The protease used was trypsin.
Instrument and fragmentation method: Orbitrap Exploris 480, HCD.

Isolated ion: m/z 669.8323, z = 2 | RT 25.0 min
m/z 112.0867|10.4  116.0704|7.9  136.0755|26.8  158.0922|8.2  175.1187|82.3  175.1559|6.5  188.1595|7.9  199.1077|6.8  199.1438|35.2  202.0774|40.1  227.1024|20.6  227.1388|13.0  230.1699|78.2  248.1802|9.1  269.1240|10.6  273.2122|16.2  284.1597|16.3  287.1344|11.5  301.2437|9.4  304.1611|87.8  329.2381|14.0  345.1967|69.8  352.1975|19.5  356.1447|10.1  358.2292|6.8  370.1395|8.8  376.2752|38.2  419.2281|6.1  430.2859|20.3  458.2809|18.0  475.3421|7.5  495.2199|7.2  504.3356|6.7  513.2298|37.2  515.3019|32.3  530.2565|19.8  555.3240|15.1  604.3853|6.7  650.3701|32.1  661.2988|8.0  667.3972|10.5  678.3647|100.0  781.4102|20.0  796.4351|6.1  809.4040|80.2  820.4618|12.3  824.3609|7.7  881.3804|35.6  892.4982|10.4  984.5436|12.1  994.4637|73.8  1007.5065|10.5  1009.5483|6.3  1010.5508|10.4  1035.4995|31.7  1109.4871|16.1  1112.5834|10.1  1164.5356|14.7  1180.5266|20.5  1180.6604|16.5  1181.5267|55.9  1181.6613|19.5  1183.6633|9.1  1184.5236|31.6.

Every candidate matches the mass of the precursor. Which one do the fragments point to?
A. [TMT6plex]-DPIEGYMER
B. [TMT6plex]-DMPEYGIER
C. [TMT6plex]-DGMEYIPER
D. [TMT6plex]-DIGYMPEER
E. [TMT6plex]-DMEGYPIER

Choice D ([TMT6plex]-DIGYMPEER). The b and y ions that match come to 7 for A, 6 for B, 6 for C, 14 for D and 6 for E.

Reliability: secure, 99%
Explained peaks:
112.0867  immonium R-NH3
136.0755  immonium Y
158.0922  y_1-NH3
175.1187  y_1
199.1077  internal-PE-CO
227.1024  internal-PE
230.1699  intact tag
287.1344  y_2-NH3
304.1611  y_2
345.1967  b_1
356.1447  internal-PEE
430.2859  a_2
458.2809  b_2
513.2298  y_4-NH3
515.3019  b_3
530.2565  y_4
650.3701  a_4
661.2988  y_5
678.3647  b_4
781.4102  a_5
809.4040  b_5
824.3609  y_6
881.3804  y_7
994.4637  y_8
1007.5065  a_7
1035.4995  b_7
1164.5356  b_8